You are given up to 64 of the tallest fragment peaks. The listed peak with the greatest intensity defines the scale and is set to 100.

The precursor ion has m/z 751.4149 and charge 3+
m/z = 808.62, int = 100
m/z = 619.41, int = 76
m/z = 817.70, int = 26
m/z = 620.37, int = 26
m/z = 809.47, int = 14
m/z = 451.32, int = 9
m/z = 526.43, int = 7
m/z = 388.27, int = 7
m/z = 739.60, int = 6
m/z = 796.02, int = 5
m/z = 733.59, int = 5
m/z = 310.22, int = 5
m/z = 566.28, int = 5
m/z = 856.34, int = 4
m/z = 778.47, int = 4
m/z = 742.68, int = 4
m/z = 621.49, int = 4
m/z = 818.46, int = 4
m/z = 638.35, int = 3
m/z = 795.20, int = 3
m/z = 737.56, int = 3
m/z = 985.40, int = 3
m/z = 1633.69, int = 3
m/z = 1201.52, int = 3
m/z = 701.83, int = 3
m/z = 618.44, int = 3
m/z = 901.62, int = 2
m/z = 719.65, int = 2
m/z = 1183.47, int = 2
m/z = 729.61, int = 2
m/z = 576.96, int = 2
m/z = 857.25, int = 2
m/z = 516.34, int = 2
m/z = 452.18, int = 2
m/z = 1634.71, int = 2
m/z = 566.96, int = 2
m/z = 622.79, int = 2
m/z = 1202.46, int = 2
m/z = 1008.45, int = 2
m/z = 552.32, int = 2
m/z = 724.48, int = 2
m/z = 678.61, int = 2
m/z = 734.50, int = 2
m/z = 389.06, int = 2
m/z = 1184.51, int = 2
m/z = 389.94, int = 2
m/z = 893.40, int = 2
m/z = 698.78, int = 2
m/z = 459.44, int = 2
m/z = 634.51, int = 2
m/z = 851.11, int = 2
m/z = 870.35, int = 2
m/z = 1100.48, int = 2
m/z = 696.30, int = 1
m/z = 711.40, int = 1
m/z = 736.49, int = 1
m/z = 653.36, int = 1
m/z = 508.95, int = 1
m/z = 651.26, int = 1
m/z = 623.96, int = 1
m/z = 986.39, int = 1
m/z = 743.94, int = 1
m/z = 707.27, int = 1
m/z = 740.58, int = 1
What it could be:
* [Acetyl]-TELQQDVEDTK[TMTpro]PAK[TMTpro], probability 99%
Chemical formula: C85[13C]14H164N20[15N]4O34
Monoisotopic mass: 2251.2193 Da
Precursor mass error: +1.6 ppm
Explained intensity: 71%
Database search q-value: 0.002
Protein: GRAM domain-containing protein 2B (GRAMD2B, Q96HH9)
Species: Homo sapiens
Measured neutral mass: 2251.223 Da
Peak annotations:
310.22 → y3^2+
451.32 → y1
452.18 → y1 iso1
526.43 → y4^2+
576.96 → y5^2+
619.41 → y3
620.37 → y3 iso1
739.60 → y8-18^2+
808.62 → b11-18^2+
817.70 → b11^2+
856.34 → b7
857.25 → b7 iso1
901.62 → b13^2+
985.40 → b8
986.39 → b8 iso1
1100.48 → b9
1183.47 → b10-18
1201.52 → b10
1202.46 → b10 iso1
1633.69 → b11
1634.71 → b11 iso1

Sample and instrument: The specimen is from Homo sapiens. Conditions of this sample: strain: neuroblastoma cell line expressing inducible ALK-BirA*; material: cells; extract: streptavidin pull-down of biotinylated proteins. Digestion enzyme: trypsin. Instrument and fragmentation method: Orbitrap Fusion Lumos, CID. Fragment tolerance: 0.5 m/z.